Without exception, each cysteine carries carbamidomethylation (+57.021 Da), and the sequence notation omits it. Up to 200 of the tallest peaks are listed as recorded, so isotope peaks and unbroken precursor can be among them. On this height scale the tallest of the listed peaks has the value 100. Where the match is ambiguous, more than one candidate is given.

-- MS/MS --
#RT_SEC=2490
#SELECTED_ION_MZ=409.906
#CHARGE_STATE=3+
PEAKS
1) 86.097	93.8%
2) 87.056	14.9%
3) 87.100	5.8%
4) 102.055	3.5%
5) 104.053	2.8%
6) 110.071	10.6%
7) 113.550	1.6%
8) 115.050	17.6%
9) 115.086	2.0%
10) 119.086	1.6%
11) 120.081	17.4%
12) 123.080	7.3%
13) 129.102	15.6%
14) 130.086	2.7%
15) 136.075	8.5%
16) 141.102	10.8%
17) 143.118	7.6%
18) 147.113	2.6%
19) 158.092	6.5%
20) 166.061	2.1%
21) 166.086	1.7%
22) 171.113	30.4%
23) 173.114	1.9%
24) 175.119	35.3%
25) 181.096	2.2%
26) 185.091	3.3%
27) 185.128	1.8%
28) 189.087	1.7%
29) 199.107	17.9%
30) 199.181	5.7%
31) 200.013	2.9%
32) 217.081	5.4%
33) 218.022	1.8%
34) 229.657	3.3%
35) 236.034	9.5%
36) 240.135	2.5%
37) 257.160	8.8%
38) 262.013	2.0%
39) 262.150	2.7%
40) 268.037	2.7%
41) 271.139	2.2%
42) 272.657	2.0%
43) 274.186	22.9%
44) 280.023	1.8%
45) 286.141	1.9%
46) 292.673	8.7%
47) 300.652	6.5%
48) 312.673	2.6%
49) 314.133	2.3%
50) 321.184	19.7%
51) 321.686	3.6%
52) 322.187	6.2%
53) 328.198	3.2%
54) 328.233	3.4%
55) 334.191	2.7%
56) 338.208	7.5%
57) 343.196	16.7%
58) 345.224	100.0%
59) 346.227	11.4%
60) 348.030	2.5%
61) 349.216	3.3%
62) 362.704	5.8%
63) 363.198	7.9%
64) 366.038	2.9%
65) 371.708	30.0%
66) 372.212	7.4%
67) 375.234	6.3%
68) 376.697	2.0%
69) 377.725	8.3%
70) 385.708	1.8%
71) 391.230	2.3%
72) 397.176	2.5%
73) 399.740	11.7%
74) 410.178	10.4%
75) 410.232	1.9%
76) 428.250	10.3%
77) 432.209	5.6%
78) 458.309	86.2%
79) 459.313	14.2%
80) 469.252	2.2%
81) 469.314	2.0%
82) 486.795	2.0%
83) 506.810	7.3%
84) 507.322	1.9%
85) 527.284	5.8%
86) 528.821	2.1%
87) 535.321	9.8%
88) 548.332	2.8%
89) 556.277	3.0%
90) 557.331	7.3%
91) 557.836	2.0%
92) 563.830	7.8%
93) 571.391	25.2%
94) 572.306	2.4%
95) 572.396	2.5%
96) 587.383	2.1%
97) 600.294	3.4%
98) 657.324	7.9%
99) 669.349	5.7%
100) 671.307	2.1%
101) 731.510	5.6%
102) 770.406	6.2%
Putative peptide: TPSEK(gg)LLAVR (99%)
Elemental formula: C53H94N16O17
Calculated mass: 1226.6983 Da
Organism: Mus musculus
Assignments:
imm L/I	86.097
imm L/I M+1	87.100
imm E	102.055
y_1-NH3	158.092
a_2	171.113
y_3++	173.114
y_1	175.119
b_2-H2O	181.096
internal-PS	185.091
internal-LA	185.128
internal-SE-CO	189.087
b_2	199.107
internal-SE	217.081
y_4++	229.657
y_2-NH3	257.160
y_2	274.186
b_3	286.141
internal-PSE	314.133
y_3-NH3	328.198
y_3	345.224
y_3 M+1	346.227
b_6-H2O++	376.697
b_6++	385.708
b_4-H2O	397.176
y_4	458.309
y_4 M+1	459.313
b_8-NH3++	469.252
internal-K(gg)LL	469.314
y_9++	563.830
y_5	571.391
internal-SEK(gg)L	572.306
y_5 M+1	572.396
b_5	657.324
b_6	770.406

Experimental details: The biological material was derived from Mus musculus. Sample details: material: macrophages; treatment: lipopolysaccharide; extract: K-ε-GG ubiquitin remnant peptide enrichment. Digestion of the proteins employed trypsin. The instrument was Q Exactive, and the fragmentation method was HCD.